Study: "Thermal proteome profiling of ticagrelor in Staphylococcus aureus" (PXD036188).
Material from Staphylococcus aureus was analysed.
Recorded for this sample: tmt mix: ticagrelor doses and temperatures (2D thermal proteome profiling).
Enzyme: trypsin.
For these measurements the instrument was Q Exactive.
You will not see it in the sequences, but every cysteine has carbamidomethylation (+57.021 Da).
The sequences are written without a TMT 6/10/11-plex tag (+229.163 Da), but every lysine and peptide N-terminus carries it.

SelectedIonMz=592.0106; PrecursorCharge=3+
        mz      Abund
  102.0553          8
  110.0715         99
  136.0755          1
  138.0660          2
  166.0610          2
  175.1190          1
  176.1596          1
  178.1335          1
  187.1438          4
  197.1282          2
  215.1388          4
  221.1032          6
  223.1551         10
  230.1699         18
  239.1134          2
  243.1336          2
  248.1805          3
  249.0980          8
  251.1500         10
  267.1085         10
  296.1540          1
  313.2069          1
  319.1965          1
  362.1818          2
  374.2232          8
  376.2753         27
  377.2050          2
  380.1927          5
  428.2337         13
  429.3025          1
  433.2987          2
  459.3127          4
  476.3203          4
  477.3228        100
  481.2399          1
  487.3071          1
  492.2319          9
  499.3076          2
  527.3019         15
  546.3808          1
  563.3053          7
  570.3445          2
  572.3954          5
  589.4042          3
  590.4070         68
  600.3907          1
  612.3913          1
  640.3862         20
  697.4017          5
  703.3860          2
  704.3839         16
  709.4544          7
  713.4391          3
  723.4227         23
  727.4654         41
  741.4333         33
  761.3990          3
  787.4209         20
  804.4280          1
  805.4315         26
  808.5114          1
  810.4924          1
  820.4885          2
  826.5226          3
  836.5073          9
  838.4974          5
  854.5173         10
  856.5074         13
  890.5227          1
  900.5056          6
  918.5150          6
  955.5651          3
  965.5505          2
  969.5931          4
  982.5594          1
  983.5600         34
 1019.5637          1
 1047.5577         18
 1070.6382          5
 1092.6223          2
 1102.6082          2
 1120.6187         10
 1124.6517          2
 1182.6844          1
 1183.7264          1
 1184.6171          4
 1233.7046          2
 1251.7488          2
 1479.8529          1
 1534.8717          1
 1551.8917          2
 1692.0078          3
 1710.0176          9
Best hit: M(ox)DVLTIEHLTK
Estimated confidence: 99%
Monoisotopic mass: 1773.0112 Da; Precursor mass error: -0.7 ppm; Share of listed intensity explained: 85%; Bond coverage: 10 of 10; Order not shown by the fragments: none
Matched peaks: 102.0553 = imm. E | 110.0715 = imm. H | 187.1438 = int. LT-CO | 197.1282 = int. LT-H2O | 215.1388 = int. LT | 223.1551 = int. HL-CO | 230.1699 = whole tag | 239.1134 = int. EH-CO | 243.1336 = int. IE | 249.0980 = int. EH-H2O | 251.1500 = int. HL | 267.1085 = int. EH | 362.1818 = int. IEH-H2O | 376.2753 = y1 | 377.2050 = b1 | 380.1927 = int. IEH | 428.2337 = b2-CH4SO | 459.3127 = y2-H2O | 477.3228 = y2 | 481.2399 = int. TIEH | 492.2319 = b2 | 527.3019 = b3-CH4SO | 563.3053 = a3 | 572.3954 = y3-H2O | 590.4070 = y3 | 640.3862 = b4-CH4SO | 704.3839 = b4 | 709.4544 = y4-H2O | 727.4654 = y4 | 741.4333 = b5-CH4SO | 787.4209 = b5-H2O | 805.4315 = b5 | 838.4974 = y5-H2O | 854.5173 = b6-CH4SO | 856.5074 = y5 | 890.5227 = a6 | 900.5056 = b6-H2O | 918.5150 = b6 | 969.5931 = y6 | 983.5600 = b7-CH4SO | 1019.5637 = a7 | 1047.5577 = b7 | 1070.6382 = y7 | 1120.6187 = b8-CH4SO | 1183.7264 = y8 | 1184.6171 = b8 | 1233.7046 = b9-CH4SO